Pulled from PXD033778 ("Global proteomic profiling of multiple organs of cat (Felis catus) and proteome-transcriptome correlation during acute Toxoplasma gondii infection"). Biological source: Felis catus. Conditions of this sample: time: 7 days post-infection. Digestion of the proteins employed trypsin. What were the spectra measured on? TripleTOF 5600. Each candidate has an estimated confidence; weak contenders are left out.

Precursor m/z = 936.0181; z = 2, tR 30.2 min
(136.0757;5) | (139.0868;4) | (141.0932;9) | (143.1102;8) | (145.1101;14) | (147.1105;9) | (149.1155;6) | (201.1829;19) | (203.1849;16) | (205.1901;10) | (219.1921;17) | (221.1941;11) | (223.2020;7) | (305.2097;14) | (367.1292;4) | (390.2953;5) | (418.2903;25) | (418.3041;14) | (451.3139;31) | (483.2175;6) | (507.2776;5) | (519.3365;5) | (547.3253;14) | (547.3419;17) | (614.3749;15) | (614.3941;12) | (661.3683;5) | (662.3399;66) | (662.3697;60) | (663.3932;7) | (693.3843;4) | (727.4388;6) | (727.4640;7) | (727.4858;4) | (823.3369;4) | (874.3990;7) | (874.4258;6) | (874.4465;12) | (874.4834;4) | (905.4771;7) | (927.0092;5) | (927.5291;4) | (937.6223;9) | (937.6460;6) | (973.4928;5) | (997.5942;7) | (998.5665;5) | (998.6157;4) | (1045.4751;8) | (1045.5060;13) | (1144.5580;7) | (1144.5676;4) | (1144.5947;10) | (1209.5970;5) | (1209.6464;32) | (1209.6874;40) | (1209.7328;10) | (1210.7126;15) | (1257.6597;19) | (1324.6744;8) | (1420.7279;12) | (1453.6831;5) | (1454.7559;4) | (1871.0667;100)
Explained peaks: 136.0757 Imm-Y | 305.2097 cleaved tag | 390.2953 a(1) | 418.2903 b(1) | 451.3139 y(1) | 483.2175 internal-PDGNV | 519.3365 a(2) | 547.3419 b(2) | 614.3749 y(2) | 662.3697 b(3) | 727.4640 y(3) | 874.4465 b(5) | 927.0092 prec-H2O(2+) | 997.5942 y(6) | 1045.5060 b(7) | 1144.5676 b(8) | 1209.6874 y(8) | 1257.6597 b(9) | 1420.7279 b(10)
Rank 1: [iTRAQ8plex]-LEDPDGNVLYK[iTRAQ8plex]
Posterior probability: 99%
Other candidates: none
Molecular formula: C70[13C]14H135N19[15N]2O26
Share of listed intensity explained: 36%
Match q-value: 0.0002